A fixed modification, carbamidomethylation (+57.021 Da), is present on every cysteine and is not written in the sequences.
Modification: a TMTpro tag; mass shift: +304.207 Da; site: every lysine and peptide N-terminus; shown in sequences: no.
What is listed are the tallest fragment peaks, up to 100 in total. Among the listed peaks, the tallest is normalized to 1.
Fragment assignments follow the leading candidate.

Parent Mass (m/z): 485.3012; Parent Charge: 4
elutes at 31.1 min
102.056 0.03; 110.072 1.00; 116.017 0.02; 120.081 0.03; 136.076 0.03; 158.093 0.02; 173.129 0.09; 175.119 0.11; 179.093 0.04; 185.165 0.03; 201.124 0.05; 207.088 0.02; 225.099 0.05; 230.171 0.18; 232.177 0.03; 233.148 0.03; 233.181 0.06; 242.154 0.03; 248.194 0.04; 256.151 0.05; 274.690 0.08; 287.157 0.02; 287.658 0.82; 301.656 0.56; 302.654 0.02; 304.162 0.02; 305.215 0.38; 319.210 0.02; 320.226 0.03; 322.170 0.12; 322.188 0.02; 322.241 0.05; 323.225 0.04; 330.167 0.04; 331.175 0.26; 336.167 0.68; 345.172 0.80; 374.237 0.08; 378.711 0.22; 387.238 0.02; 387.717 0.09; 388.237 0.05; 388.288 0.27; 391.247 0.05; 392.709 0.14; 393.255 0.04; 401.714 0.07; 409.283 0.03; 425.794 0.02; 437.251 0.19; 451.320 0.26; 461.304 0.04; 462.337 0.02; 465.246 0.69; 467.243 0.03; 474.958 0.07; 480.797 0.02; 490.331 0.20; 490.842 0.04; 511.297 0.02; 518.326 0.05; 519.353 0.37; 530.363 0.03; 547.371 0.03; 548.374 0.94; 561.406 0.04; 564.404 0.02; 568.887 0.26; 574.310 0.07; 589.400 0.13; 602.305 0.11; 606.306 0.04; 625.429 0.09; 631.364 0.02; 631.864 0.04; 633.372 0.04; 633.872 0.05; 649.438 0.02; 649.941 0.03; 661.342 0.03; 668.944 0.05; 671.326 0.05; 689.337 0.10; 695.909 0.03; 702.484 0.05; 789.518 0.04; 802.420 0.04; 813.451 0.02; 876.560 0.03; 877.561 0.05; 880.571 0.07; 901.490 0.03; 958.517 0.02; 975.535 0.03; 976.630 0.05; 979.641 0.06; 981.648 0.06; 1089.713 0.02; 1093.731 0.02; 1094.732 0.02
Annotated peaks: 451.320 y(1), 548.374 y(2), 274.690 y(2)(2+), 490.842 y(3)(2+), 519.353 y(4)(2+), 568.887 y(5)(2+), 625.429 y(6)(2+), 668.944 y(7)(2+), 465.246 b(1), 602.305 b(2), 301.656 b(2)(2+), 689.337 b(3), 345.172 b(3)(2+), 802.420 b(4), 401.714 b(4)(2+), 901.490 b(5), 958.517 b(6), 695.909 b(7)(2+), 530.363 y(2)-H2O, 671.326 b(3)-H2O, 336.167 b(3)-H2O(2+), 392.709 b(4)-H2O(2+), 437.251 a(1), 574.310 a(2), 661.342 a(3), 480.797 prec-H2O(4+), 173.129 int. SL-CO, 201.124 int. SL, 207.088 int. HS-H2O, 225.099 int. HS, 462.337 int. GK-CO, 490.331 int. GK, 589.400 int. VGK, 702.484 int. LVGK, 110.072 imm. H, 305.215 intact tag
Match: CHSLVGKPK
P(correct): 99%
PTMs: only the fixed ones
Error: +2.8 ppm
Matched intensity: 65%
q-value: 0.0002
Protein: Caspase-6 (CASP6, P55212)
Organism: Homo sapiens
Measured neutral mass: 1937.176 Da

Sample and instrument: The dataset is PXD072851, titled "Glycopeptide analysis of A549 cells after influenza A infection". Sample conditions: organism: Homo sapiens; influenza A virus; strain: A549; material: cells; fraction: F14. Protein digestion was performed with trypsin. Which fragmentation method? HCD.